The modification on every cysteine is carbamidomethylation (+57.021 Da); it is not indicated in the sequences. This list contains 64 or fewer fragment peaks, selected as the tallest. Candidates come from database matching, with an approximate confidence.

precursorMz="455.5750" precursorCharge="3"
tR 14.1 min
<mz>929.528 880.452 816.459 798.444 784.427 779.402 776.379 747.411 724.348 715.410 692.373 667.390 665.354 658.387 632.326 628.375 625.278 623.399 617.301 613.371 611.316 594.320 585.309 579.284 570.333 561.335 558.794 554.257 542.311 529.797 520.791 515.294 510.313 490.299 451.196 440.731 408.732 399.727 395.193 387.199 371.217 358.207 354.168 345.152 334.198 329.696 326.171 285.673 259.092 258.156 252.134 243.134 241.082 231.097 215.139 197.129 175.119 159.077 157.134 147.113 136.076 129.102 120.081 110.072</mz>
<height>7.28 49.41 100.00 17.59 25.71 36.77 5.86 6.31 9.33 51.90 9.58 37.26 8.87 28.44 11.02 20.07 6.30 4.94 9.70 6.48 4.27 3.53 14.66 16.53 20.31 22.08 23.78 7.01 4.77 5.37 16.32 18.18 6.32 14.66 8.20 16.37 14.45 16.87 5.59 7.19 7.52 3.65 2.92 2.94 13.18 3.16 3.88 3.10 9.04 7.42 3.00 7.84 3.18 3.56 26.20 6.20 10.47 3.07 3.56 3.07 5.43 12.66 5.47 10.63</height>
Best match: LEEITSLKEM(ox)R
Match probability: 0.99
Mods: oxidation on M10 | Molecular formula: C57H101N15O21S | Calculated monoisotopic mass: 1363.7017 Da | Precursor error: +1.1 ppm | Bond coverage: 7 of 10 | Order not shown by the fragments: L1-E2, E3-I4, E9-M10
Marked peaks: y1 at 175.119 | a2 at 215.139 | b2 at 243.134 | y2-CH4SO at 258.156 | b3-H2O at 354.168 | y3-CH4SO at 387.199 | y7-CH4SO++ at 408.732 | y7++ at 440.731 | y3 at 451.196 | y4-CH4SO at 515.294 | y4 at 579.284 | y10-H2O++ at 617.301 | y5-CH4SO at 628.375 | y5 at 692.373 | y6-CH4SO at 715.410 | y6 at 779.402 | y7-CH4SO at 816.459 | y7 at 880.452

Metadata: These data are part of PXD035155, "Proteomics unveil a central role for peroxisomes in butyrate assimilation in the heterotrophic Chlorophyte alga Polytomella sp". Organism(s): Polytomella sp. SAG 198.80. Experimental condition: strain: SAG 198.80; material: cells; medium: HBP medium with butyrate (1 gC/L); time: exponential growth phase. Proteins were cut into peptides with trypsin. The peptides were measured on Q Exactive HF.